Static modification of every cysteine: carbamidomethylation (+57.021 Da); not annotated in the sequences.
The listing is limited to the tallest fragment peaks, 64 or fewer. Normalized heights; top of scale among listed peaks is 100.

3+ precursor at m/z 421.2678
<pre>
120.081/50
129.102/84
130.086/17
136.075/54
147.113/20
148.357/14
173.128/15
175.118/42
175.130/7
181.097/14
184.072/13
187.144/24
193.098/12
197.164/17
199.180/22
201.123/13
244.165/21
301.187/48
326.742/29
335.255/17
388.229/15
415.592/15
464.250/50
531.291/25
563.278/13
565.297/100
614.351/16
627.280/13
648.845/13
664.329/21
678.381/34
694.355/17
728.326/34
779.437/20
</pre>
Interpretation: KIKLTITYGPK
Posterior probability: 99%
Modifications: none
Monoisotopic mass: 1260.7806 Da
Precursor error: +0.8 ppm
Intensity explained: 48%
Backbone bonds with an ion: 6 of 10
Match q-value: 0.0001
Protein: Fatty acid-binding protein, liver (Fabp1, P12710)
Residues whose order the peaks leave open: K1-T5
Assigned peaks:
<pre>
120.081/50 = ?
129.102/84 = y1-H2O
130.086/17 = y1-NH3
136.075/54 = immonium Y
147.113/20 = y1
148.357/14 = ?
173.128/15 = ?
175.118/42 = ?
175.130/7 = ?
181.097/14 = ?
184.072/13 = ?
187.144/24 = ?
193.098/12 = ?
197.164/17 = ?
199.180/22 = ?
201.123/13 = ?
244.165/21 = y2
301.187/48 = y3
326.742/29 = ?
335.255/17 = ?
388.229/15 = ?
415.592/15 = precursor-NH3^3
464.250/50 = y4
531.291/25 = ?
563.278/13 = ?
565.297/100 = y5
614.351/16 = ?
627.280/13 = ?
648.845/13 = ?
664.329/21 = ?
678.381/34 = y6
694.355/17 = ?
728.326/34 = ?
779.437/20 = ?
</pre>

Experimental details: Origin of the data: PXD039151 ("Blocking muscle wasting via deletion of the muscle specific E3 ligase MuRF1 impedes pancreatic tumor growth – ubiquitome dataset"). Derived from Mus musculus. Sample details: material: tibialis anterior muscle (pooled); extract: diGly (K-ε-GG) ubiquitin remnant peptide enrichment. enzyme=trypsin. Mass spectrometer: Orbitrap Fusion Lumos. Fragmentation method: HCD.